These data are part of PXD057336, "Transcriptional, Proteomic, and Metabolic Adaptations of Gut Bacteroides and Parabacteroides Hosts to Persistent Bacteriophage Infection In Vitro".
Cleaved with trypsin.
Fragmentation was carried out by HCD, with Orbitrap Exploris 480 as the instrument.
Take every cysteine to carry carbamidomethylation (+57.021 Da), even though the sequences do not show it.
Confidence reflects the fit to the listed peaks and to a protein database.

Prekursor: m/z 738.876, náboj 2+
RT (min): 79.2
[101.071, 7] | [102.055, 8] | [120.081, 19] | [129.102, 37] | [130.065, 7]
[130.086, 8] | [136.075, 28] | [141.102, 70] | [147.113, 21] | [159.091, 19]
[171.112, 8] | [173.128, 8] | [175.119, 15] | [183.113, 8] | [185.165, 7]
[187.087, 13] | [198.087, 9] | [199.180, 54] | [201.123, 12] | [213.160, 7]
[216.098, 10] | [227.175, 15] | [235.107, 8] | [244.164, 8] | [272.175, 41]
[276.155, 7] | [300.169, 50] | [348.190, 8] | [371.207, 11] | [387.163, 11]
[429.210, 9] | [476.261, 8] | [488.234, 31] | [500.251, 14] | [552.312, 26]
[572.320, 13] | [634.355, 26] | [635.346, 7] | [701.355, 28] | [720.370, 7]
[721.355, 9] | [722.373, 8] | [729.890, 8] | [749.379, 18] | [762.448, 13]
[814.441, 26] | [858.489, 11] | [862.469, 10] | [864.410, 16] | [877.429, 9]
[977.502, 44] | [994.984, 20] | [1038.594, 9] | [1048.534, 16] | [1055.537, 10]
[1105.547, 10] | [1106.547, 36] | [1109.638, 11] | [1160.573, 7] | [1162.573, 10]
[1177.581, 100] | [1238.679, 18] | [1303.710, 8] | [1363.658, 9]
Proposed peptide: IWEAIYNVPDEK (99%)
Calculated mass: 1475.7296 Da | Share of listed intensity explained: 44% | Backbone bonds with an ion: 9 of 11 | Measured neutral mass: 1475.737 Da
Fragment assignments: y10 1177.581, b2 300.169, y8 977.502, a2 272.175, y1-18 129.102, y4 488.234, immonium Y 136.075, y6 701.355, y1 147.113, immonium W 159.091, y7 864.410, y9 1048.534, b4 500.251, b3 429.210, y11 1363.658, y1-17 130.086, internal AIY 348.190, immonium E 102.055, y2 276.155